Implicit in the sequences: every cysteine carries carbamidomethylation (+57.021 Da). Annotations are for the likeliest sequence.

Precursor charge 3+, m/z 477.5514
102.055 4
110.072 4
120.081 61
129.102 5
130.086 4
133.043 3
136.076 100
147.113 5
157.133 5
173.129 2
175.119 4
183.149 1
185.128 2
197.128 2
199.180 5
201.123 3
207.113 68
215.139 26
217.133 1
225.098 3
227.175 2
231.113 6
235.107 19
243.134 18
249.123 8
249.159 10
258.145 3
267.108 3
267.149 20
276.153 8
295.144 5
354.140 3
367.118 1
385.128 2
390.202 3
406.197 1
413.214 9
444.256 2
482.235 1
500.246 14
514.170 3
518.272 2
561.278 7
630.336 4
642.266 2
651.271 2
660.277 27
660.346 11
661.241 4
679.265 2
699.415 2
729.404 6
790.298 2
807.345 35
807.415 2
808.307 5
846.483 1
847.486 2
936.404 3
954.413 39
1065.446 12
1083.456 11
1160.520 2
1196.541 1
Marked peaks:
147.113 → y1
276.153 → y2
413.214 → y3
207.113 → y3^2
500.246 → y4
660.277 → y5
807.345 → y6
954.413 → y7
1083.456 → y8
1196.541 → y9
235.107 → b2
129.102 → y1-H2O
130.086 → y1-NH3
258.145 → y2-H2O
482.235 → y4-H2O
642.266 → y5-H2O
936.404 → y7-H2O
1065.446 → y8-H2O
215.139 → int LE-CO
225.098 → int SH
243.134 → int LE
267.108 → int HE
267.149 → int FF-CO
295.144 → int FF
354.140 → int SHE
367.118 → int CSH-H2O
385.128 → int CSH
390.202 → int LEF
406.197 → int YLE
514.170 → int CSHE
102.055 → immonium E
110.072 → immonium H
120.081 → immonium F
133.043 → immonium C(cam)
136.076 → immonium Y
Top candidate: AYLEFFCSHEK
Est. probability: 99%
Molecular formula: C66H91N15O19S; Precursor error: -0.9 ppm; Source protein: Methylenetetrahydrofolate reductase (LOC104233360, A0A1U7WYR3); Position in protein: 468-478; Residues the ladder does not order: A1-Y2

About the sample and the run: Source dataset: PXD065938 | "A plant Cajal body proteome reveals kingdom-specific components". Organism: Nicotiana benthamiana. Sample conditions: material: leaf; extract: streptavidin-enriched biotinylated proteins; treatment: biotin labelling; method: Q Exactive HF, top7; pooled peak list. Proteolysis: trypsin. Multiply charged fragments may be listed at their singly charged m/z, since the data were charge-deconvoluted.